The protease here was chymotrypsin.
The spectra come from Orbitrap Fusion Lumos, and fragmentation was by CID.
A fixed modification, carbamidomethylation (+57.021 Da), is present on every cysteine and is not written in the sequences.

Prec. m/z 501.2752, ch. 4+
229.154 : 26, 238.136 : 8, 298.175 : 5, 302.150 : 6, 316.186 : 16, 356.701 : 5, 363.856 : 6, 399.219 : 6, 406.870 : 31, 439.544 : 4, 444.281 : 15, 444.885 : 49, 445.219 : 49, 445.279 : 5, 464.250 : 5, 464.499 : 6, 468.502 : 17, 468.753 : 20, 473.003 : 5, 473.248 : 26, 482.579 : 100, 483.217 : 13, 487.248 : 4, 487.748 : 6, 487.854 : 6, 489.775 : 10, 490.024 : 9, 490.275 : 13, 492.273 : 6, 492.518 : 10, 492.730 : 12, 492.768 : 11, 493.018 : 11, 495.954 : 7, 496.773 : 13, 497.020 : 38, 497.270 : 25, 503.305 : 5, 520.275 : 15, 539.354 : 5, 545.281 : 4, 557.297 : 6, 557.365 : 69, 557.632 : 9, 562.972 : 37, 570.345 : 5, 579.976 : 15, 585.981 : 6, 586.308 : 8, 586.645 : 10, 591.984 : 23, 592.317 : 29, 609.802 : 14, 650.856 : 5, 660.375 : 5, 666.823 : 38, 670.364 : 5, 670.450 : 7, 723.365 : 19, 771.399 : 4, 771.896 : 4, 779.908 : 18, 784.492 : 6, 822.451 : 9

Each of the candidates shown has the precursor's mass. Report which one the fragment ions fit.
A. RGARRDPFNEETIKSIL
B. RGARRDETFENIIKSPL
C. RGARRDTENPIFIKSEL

B
Count of matched b and y ions: 5 for A, 20 for B and 2 for C.

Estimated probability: 99%
Peak annotations: y2 229.154, b6+++ 238.136, y3-H2O 298.175, y3 316.186, b6++ 356.701, b9+++ 363.856, b10+++ 406.870, y4 444.281, b11+++ 444.885, b11+++ M+1 445.219, b12+++ 482.579, p-H2O++++ 496.773, p-NH3++++ 497.020, p-NH3++++ M+1 497.270, b13+++ 520.275, y5-H2O 539.354, b9++ 545.281, y5 557.365, b14+++ 562.972, b15+++ 591.984, b15+++ M+1 592.317, b10++ 609.802, b11++ 666.823, y6 670.450, b12++ 723.365, b13-NH3++ 771.399, b13-NH3++ M+1 771.896, b13++ 779.908, y7 784.492